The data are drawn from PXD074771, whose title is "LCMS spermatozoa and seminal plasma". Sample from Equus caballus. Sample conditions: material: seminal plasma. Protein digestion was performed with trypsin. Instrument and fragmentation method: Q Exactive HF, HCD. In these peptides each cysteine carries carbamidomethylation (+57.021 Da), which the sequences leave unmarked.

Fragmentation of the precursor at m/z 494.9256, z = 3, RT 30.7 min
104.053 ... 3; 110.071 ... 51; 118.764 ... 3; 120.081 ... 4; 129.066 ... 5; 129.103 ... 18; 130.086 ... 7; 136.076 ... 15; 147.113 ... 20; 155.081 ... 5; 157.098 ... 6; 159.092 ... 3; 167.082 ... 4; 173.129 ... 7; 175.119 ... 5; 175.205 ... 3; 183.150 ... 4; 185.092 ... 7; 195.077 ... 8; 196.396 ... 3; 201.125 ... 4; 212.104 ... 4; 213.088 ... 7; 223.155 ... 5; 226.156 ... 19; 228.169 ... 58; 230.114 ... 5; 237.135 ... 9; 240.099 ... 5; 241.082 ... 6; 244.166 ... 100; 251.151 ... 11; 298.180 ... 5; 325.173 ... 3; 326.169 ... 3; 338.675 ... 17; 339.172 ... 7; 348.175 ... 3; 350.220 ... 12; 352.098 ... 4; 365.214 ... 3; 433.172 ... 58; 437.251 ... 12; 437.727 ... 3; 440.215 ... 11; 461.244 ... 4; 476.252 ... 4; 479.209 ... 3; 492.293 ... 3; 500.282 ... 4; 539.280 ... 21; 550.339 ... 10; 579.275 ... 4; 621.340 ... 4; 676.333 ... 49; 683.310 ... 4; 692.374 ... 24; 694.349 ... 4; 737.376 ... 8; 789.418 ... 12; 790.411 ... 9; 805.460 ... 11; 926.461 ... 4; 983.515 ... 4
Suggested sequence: QESLVHLPGYDPK, confident
Precursor error: +2.4 ppm | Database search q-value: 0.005 | Protein's organism: Equus caballus | Residues whose order the peaks leave open: Q1-V5, G9-D11
Interpreted peaks: 110.07 [immonium H] | 129.10 [y_1-H2O] | 130.09 [y_1-NH3] | 136.08 [immonium Y] | 147.11 [y_1] | 155.08 [PG internal] | 173.13 [SL-CO internal] | 185.09 [DP-CO internal] | 201.13 [SL internal] | 213.09 [DP internal] | 223.16 [HL-CO internal] | 226.16 [y_2-H2O] | 230.11 [a_2] | 237.14 [VH internal] | 240.10 [b_2-H2O] | 241.08 [b_2-NH3] | 244.17 [y_2] | 251.15 [HL internal] | 338.68 [y_6++] | 339.17 [b_6-NH3++] | 350.22 [LVH internal] | 433.17 [PGYD internal] | 437.25 [SLVH internal] | 440.22 [b_4-H2O] | 539.28 [b_5-H2O] | 579.28 [y_5] | 676.33 [y_6] | 694.35 [b_6] | 789.42 [y_7] | 790.41 [b_7-NH3] | 926.46 [y_8]